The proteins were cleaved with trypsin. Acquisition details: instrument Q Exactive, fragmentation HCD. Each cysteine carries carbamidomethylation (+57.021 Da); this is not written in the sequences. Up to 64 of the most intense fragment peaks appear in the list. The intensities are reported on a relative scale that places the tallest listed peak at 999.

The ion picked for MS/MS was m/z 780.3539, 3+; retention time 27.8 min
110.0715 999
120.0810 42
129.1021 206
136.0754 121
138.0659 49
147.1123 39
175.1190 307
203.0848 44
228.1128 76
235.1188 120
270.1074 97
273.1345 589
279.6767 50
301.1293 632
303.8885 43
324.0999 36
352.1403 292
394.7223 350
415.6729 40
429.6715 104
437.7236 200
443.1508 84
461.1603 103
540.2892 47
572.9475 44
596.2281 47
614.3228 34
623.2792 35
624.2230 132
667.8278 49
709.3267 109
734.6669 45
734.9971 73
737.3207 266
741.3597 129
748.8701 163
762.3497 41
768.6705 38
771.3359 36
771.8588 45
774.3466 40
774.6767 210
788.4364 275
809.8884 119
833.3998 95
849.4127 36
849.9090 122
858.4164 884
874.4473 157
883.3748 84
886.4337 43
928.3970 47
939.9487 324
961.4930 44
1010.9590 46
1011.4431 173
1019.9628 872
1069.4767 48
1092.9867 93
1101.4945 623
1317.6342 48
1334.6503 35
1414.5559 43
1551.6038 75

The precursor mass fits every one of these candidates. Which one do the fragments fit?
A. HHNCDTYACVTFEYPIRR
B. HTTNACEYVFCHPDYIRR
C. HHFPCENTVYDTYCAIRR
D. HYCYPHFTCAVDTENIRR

D
A count of matched b and y ions gives 3 for A, 2 for B, 3 for C and 17 for D.

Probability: 0.99
Identified fragments: 175.12 y1; 279.68 y4^2; 788.44 y6; 394.72 y6^2; 1334.65 y11; 667.83 y11^2; 741.36 y12^2; 809.89 y13^2; 858.42 y14^2; 939.95 y15^2; 1019.96 y16^2; 1101.49 y17^2; 734.67 y17^3; 301.13 b2; 461.16 b3; 624.22 b4; 429.67 b6^2; 1551.60 b12; 886.43 y7-NH3; 849.41 y14-H2O^2; 849.91 y14-NH3^2; 1010.96 y16-H2O^2; 1011.44 y16-NH3^2; 1092.99 y17-NH3^2; 443.15 b3-H2O; 352.14 b5-H2O^2; 273.13 a2; 596.23 a4; 774.35 precursor-H2O^3; 774.68 precursor-NH3^3; 235.12 int(PH); 324.10 int(YC); 110.07 imm(H); 120.08 imm(F); 136.08 imm(Y); 735.00 y17^3 iso1